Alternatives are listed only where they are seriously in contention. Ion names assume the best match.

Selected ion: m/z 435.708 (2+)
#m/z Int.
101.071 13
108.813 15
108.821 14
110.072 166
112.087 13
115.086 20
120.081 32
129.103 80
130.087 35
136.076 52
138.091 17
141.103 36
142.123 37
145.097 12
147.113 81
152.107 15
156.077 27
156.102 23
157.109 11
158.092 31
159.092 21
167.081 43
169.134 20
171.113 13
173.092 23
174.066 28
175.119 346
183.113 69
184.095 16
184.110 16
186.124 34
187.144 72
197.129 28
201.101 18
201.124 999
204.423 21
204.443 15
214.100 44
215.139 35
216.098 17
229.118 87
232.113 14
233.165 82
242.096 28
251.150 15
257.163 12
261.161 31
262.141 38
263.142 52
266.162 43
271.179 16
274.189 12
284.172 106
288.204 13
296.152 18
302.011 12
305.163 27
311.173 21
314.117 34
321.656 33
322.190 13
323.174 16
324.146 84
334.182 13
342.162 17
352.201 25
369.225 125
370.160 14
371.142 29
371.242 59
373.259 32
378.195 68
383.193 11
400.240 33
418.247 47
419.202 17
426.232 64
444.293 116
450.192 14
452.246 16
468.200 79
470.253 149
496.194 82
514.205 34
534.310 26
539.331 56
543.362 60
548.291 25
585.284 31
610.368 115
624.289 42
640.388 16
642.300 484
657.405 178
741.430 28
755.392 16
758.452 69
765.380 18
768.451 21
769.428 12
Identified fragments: y1 147.113, y2 284.172, y3 470.253, y4 585.284, y5 642.300, y5++ 321.656, y6 755.392, y6++ 378.195, b2 229.118, y1-H2O 129.103, y1-NH3 130.087, y2-H2O 266.162, y5-H2O 624.289, a2 201.124, internal-LG 171.113, internal-WH-CO 296.152, internal-WH 324.146, internal-GDWH 496.194, imm(H) 110.072, imm(W) 159.092
Best candidate: DLGDWHK
Reliability: secure
Mods: none | Molecular formula: C39H55N11O12 | Calculated monoisotopic mass: 869.4032 Da | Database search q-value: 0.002 | Organism: Homo sapiens | Specificity: one end was not made by the enzyme | Residues whose order the peaks leave open: none

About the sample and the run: The material is from Homo sapiens. Experimental condition: run type: pooled QC; method: Q Exactive HF-X, label-free data-dependent acquisition, unfractionated. Proteolysis was carried out with trypsin. Fragmentation: HCD.